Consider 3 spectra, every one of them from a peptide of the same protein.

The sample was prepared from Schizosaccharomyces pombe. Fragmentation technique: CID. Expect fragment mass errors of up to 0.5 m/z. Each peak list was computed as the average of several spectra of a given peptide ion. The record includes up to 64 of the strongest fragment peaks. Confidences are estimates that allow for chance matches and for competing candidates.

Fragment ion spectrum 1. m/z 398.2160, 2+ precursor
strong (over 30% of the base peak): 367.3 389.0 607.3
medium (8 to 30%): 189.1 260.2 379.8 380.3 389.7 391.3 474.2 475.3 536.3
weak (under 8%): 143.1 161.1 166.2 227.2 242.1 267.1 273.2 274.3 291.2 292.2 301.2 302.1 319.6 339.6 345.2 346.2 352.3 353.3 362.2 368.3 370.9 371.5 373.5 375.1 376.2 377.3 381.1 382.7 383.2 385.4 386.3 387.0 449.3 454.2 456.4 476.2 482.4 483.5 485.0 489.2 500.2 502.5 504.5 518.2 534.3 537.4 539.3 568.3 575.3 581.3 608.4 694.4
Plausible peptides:
1) TSAFELK (prob. 0.95)
Matched peaks: {"161.1": "a2", "189.1": "b2", "260.2": "y2 or b3", "536.3": "y4 or b5", "607.3": "y5", "608.4": "y5 13C", "694.4": "y6"}

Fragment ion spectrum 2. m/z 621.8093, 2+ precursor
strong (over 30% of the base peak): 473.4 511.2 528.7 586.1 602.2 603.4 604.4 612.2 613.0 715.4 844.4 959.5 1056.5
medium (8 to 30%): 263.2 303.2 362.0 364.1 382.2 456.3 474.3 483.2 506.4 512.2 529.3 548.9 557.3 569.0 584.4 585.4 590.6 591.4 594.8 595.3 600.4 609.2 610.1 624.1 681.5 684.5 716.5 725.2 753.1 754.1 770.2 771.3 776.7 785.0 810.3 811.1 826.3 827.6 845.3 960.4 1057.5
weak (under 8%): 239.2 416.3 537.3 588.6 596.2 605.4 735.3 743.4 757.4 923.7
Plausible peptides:
1) WPDELEGIQR (prob. 0.99)
Matched peaks: {"303.2": "y2", "416.3": "y3", "456.3": "y4-NH3", "473.4": "y4", "474.3": "y4 13C", "528.7": "y9(2+)", "602.2": "y5", "613.0": "parent-H2O(2+)", "715.4": "y6", "716.5": "y6 13C", "770.2": "b6", "844.4": "y7", "845.3": "y7 13C", "959.5": "y8", "960.4": "y8 13C", "1056.5": "y9", "1057.5": "y9 13C"}

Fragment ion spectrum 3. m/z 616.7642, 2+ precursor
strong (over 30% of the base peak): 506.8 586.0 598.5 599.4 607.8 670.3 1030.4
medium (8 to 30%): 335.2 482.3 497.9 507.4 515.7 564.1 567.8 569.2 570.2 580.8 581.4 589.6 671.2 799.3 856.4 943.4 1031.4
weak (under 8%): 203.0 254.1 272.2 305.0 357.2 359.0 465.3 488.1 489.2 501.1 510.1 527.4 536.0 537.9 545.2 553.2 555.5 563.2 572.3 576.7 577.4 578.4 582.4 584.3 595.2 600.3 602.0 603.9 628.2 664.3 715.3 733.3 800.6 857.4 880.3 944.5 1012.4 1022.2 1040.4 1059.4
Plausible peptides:
1) TTSSGETSFC[Carbamidomethyl]R (prob. 0.99)
Matched peaks: {"203.0": "b2", "272.2": "b3-H2O", "335.2": "y2", "482.3": "y3", "506.8": "y9-H2O(2+)", "515.7": "y9(2+)", "545.2": "b6-H2O", "563.2": "b6", "569.2": "y4", "570.2": "y4 13C", "607.8": "parent-H2O(2+)", "664.3": "b7", "670.3": "y5", "671.2": "y5 13C", "733.3": "b8-H2O", "799.3": "y6", "856.4": "y7", "857.4": "y7 13C", "880.3": "b9-H2O", "943.4": "y8", "944.5": "y8 13C", "1012.4": "y9-H2O", "1030.4": "y9", "1031.4": "y9 13C", "1040.4": "b10-H2O"}

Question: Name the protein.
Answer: U3 small nucleolar RNA-associated protein 22 (utp22, O94676).

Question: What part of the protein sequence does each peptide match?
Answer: TSAFELK (59-65), WPDELEGIQR (703-712), TTSSGETSFCR (859-869).

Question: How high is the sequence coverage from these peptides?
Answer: 28 of 1097 residues, which is 3%.